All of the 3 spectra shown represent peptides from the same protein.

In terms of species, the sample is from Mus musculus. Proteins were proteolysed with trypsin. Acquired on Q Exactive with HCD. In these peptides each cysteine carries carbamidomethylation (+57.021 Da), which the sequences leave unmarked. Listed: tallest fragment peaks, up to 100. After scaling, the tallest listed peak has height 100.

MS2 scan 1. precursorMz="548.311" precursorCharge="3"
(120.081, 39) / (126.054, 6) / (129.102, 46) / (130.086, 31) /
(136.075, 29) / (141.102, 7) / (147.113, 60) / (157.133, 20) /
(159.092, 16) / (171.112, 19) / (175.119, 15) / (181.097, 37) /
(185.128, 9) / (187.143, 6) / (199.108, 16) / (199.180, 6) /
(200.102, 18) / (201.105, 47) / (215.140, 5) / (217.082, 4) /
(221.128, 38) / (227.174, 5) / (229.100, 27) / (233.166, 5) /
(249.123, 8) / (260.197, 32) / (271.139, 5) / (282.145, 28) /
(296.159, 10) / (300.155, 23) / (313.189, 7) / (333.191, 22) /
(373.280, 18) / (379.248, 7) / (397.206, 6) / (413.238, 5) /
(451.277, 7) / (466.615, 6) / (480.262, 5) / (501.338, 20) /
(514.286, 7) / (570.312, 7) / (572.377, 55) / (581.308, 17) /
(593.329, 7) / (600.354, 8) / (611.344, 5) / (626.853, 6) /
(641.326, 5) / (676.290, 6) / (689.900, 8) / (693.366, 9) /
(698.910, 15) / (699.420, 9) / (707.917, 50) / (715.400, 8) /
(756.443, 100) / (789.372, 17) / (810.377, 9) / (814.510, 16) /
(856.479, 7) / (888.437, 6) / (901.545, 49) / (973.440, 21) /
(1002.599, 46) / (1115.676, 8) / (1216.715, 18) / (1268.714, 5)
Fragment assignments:
129.102	y1-H2O
130.086	y1-NH3
147.113	y1
171.112	PT-CO internal
181.097	PT-H2O internal
187.143	y3^2
199.108	PT internal
199.180	LL-CO internal
200.102	AQ internal
201.105	a2
215.140	TL internal
227.174	LL internal
229.100	b2
260.197	y2
282.145	PTT-H2O internal
296.159	PPT internal
300.155	PTT internal
313.189	AQL internal
373.280	y3
397.206	PPTT internal
413.238	PTTL internal
451.277	y7^2
501.338	y4
514.286	PTTLT internal
572.377	y5
600.354	y10-NH3^2
641.326	b6
698.910	y12-H2O^2
707.917	y12^2
756.443	y13^2
814.510	y6
901.545	y7
1002.599	y8
1115.676	y9
1216.715	y10
Suggested sequence: MPPTTLTSK(gg)AQLLK
How sure: high, 99%

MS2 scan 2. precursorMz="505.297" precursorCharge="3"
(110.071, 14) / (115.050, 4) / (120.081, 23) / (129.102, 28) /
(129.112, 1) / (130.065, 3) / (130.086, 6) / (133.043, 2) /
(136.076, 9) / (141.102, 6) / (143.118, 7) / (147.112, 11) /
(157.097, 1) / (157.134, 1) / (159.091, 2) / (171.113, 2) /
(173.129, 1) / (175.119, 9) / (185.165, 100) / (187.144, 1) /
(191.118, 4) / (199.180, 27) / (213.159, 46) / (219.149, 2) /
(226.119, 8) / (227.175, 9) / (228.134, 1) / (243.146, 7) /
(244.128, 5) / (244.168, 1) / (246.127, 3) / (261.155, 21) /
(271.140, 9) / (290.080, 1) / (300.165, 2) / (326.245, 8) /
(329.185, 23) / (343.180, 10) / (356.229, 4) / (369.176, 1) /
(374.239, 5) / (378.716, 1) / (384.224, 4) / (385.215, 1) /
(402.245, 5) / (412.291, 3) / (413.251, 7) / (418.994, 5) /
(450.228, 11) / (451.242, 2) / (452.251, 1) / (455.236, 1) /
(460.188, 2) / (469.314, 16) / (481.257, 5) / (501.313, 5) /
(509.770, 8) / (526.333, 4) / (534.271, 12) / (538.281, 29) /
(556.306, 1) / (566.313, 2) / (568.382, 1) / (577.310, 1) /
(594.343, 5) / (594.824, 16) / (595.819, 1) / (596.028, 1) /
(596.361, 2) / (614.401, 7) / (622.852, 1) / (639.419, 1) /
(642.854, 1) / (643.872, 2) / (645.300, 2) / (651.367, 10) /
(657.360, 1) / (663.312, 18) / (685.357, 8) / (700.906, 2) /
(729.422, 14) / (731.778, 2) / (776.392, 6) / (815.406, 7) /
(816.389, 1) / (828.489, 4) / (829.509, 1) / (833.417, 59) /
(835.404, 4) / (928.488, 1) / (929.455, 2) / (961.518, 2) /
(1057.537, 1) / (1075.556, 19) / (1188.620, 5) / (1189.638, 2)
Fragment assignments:
129.102	y1-H2O
130.086	y1-NH3
133.043	imm. C(cam)
143.118	GL-CO internal
147.112	y1
171.113	GL internal
185.165	a2
199.180	LL-CO internal
213.159	b2
227.175	LL internal
228.134	IN internal
243.146	y2-H2O
244.128	y2-NH3
261.155	y2
290.080	EC internal
300.165	K(gg)G internal
326.245	b3
356.229	y3-H2O
374.239	y3
413.251	LK(gg)G internal
460.188	GLEC internal
469.314	LLK(gg) internal
526.333	LLK(gg)G internal
534.271	y4
538.281	y8^2
568.382	VLLK(gg) internal
594.824	y9^2
642.854	y10-NH3^2
645.300	y5-H2O
651.367	y10^2
663.312	y5
700.906	y11^2
776.392	y6
815.406	y7-H2O
816.389	y7-NH3
833.417	y7
1057.537	y8-H2O
1075.556	y8
Suggested sequence: IVLLK(gg)GLECINK
How sure: high, 99%

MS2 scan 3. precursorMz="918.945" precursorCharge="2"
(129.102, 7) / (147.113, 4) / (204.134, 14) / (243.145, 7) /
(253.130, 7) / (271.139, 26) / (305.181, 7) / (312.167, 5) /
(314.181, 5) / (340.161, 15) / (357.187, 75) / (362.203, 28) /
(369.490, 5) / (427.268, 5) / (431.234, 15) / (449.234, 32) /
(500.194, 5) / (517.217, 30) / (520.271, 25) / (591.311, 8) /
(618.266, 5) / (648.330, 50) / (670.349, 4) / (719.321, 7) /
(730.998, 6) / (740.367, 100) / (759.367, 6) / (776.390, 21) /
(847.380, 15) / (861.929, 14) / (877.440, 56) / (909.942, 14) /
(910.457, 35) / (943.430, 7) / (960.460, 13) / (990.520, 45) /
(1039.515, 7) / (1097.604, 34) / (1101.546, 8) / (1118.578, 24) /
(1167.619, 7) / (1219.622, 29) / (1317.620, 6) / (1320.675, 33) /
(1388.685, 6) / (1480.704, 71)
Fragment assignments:
129.102	y1-H2O
147.113	y1
204.134	y2
305.181	y3
340.161	b2-NH3
357.187	b2
362.203	y4
449.234	y5
500.194	b3-NH3
517.217	b3
520.271	y6
591.311	y7
618.266	b4
648.330	y8
719.321	b5
759.367	y9-NH3
776.390	y9
847.380	b6
861.929	y16^2
877.440	y10
909.942	precursor-H2O^2
943.430	b7-NH3
960.460	b7
990.520	y11
1101.546	y12-NH3
1118.578	y12
1219.622	y13
1317.620	b11
1320.675	y14
1480.704	y15
Suggested sequence: NK(gg)CTTQLTQGAASGTGK
How sure: high, 99%

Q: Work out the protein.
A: AI607873 protein (Ifi207, B2RWU7).

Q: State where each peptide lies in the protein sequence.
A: IVLLKGLECINK (8-19), MPPTTLTSKAQLLK (388-401), NKCTTQLTQGAASGTGK (522-538).

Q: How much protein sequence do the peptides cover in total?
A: Residues covered: 43; residues in the protein: 1013; coverage: 4%.